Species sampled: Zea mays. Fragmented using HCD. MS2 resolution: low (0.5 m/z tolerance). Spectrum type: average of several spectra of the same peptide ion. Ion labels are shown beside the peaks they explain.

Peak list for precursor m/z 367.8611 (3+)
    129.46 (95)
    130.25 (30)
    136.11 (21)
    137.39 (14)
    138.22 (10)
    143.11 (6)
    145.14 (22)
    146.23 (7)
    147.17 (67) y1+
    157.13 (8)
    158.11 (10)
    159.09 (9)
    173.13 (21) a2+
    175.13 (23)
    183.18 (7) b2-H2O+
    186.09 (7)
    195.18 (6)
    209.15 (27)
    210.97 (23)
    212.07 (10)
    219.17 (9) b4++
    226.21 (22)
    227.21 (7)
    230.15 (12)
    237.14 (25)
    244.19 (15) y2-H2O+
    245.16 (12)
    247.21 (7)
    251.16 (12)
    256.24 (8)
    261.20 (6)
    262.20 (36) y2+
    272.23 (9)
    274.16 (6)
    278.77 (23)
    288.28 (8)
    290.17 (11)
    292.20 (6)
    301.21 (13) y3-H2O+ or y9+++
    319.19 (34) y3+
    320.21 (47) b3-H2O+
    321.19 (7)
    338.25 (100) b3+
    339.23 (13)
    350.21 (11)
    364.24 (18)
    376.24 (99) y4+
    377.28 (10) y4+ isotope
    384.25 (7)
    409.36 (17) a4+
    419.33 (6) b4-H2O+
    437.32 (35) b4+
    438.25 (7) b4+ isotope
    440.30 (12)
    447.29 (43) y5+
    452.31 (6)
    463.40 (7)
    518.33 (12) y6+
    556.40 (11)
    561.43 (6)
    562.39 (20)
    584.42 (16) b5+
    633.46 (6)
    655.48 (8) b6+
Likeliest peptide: SLHVFAAGGDK [99%]
Elemental formula: C49H76N14O15 | Calculated mass: 1100.5615 Da | Intensity explained: 49% | Order not shown by the fragments: S1-H3